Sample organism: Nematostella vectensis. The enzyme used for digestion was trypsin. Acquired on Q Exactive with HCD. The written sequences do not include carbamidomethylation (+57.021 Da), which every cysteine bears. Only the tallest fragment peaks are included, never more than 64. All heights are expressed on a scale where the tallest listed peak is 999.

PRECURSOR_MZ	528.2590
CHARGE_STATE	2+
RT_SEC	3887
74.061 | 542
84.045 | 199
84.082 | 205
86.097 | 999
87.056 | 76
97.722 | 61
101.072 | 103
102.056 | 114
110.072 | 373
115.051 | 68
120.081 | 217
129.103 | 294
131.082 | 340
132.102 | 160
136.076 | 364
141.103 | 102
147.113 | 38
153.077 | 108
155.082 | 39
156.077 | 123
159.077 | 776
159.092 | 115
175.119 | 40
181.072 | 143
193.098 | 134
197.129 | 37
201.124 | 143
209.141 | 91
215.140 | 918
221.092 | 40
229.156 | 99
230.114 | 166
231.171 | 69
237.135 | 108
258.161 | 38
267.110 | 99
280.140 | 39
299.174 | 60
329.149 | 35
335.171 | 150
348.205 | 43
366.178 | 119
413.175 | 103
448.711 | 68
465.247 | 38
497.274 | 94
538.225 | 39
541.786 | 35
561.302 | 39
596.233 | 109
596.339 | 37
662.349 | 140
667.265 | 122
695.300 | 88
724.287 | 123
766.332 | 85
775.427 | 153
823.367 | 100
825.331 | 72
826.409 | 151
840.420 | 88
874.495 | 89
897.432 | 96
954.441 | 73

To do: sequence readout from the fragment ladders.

For precursor m/z 528.2590 and charge 2+: neutral mass 1054.503 Da.

The y-ion series, read from the C-terminus, with a start of 19.018 (water plus a proton):
y1 132.102: +113.084 = L/I
y2 231.171: +99.069 = V
y4 497.274: +266.103 = a gap that could be E + H
y5 596.339: +99.065 = V
y7 826.409: +230.070 = a mass that would fit D + D
y8 897.432: +71.023 = A
The gap from the last y ion to the whole peptide (MH+) is 158.08, which corresponds to a gap that could be A + S, or G + T

Starting from a proton (1.007), the b series reads from the N-terminus:
b2 159.077: +158.070 = a gap that could be A + S, or G + T
b3 230.114: +71.037 = A
b(n) 825.331: +595.217 = residues left unassigned
How far from the last b ion to MH+ minus water? 212.17 = a gap that could be L/I + V

Sequence with mass gaps: <158.070>A<230.070>V<266.103>VL. Any L could be I.

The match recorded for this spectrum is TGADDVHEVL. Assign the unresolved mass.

The gap of 158.070 is TG, calculated 158.069.
The gap of 230.070 is DD, calculated 230.054.
The gap of 266.103 is HE, calculated 266.102.
Calculated mass 1054.493 Da; observed 1054.503 Da.

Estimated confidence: 0.99
Fragment annotation: 132.102 -> y1 +L | 231.171 -> y2 +V | 497.274 -> y4 +HE | 596.339 -> y5 +V | 826.409 -> y7 +DD | 897.432 -> y8 +A | 159.077 -> b2 +TG | 230.114 -> b3 +A | 825.331 -> b8 | 413.175 -> b8^2+ | 74.061 -> a1 | 131.082 -> a2 | 209.141 -> int. VH-CO | 237.135 -> int. VH | 267.110 -> int. HE | 366.178 -> int. VHE | 465.247 -> int. VHEV | 84.045 -> immonium E-H2O | 86.097 -> immonium L/I | 102.056 -> immonium E | 110.072 -> immonium H